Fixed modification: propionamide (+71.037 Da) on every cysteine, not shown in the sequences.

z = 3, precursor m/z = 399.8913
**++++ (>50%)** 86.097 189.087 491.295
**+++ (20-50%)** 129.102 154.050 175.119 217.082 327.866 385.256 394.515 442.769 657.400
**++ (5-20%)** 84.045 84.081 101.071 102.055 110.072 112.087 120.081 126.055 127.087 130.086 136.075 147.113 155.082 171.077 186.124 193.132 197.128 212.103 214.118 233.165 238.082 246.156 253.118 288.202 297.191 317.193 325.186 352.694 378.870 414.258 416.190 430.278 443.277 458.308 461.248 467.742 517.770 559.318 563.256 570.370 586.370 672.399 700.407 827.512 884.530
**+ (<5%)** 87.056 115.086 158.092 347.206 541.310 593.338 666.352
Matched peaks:
84.045: E-18 immonium
84.081: K-17 immonium
86.097: L/I immonium
102.055: E immonium
112.087: R-17 immonium
127.087: internal PG-28
155.082: internal PG
158.092: y1-17
175.119: y1
186.124: internal GK
189.087: a2
193.132: y3(2+)
212.103: internal PGG
217.082: b2
288.202: y2
325.186: internal PGGL
327.866: y10(3+)
385.256: y3
414.258: y8(2+)
442.769: y9(2+)
491.295: y10(2+)
570.370: y5
657.400: y6
827.512: y8
884.530: y9
Best candidate: SEPGGLSGKPLR - confident, 99%
Mods: none; Cleavages seen: 8 of 11; Organism: Bos taurus; Measured neutral mass: 1196.652 Da
Likely interfering peptide: M[Oxidation]QNHLELAAR [z=3] - y2 246.156, y3 317.193, y4 430.278, y5 559.318, y6 672.399

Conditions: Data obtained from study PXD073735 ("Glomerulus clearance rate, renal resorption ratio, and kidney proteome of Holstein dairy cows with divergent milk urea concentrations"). The sample was prepared from Bos taurus. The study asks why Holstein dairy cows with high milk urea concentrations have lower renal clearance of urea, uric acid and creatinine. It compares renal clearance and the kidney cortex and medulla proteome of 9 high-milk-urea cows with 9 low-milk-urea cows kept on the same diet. Recorded for this sample: strain: German Holstein; material: kidney cortex and medulla; medium: total mixed ration, 15% crude protein. Digestion was done with trypsin. Instrument of acquisition: Q Exactive HF.